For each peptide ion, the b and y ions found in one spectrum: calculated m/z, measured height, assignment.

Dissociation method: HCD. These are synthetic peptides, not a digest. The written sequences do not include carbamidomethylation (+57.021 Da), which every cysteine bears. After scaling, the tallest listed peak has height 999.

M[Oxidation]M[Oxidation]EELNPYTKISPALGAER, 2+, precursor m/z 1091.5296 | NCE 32
* (175.119 70) y1
* (295.078 120) b2
* (424.121 90) b3
* (432.220 70) y4
* (545.304 60) y5
* (553.163 170) b4
* (635.278 40) b10^2
* (666.247 70) b5
* (701.888 130) y13^2
* (713.394 280) y7
* (758.910 50) y14^2
* (780.290 70) b6
* (800.426 410) y8
* (815.452 50) y15^2
* (913.510 300) y9
* (1041.605 190) y10
* (1142.653 180) y11
* (1305.716 70) y12
* (1402.769 999) y13
* (1516.812 280) y14
* (1629.896 110) y15

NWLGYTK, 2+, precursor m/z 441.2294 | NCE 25
* (147.113 60) y1
* (248.160 100) y2
* (301.130 250) b2
* (384.208 40) y6^2
* (411.224 50) y3
* (414.214 100) b3
* (468.245 539) y4
* (581.329 999) y5
* (767.409 100) y6

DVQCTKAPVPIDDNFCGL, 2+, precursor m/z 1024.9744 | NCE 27
* (215.103 60) b2
* (343.161 140) b3
* (349.154 440) y3
* (496.222 90) y4
* (503.192 90) b4
* (548.776 10) b10^2
* (604.240 90) b5
* (610.265 40) y5
* (720.345 10) b13^2
* (725.292 10) y6
* (732.334 60) b6
* (777.367 30) b14^2
* (803.372 420) b7
* (840.319 50) y7
* (850.901 140) b15^2
* (900.424 50) b8
* (917.927 40) y16^2
* (930.916 30) b16^2
* (959.427 30) b17^2
* (999.493 999) b9
* (1050.456 819) y9
* (1149.525 10) y10
* (1209.630 80) b11
* (1246.577 90) y11
* (1317.614 40) y12
* (1324.657 30) b12
* (1439.683 20) b13
* (1445.709 20) y13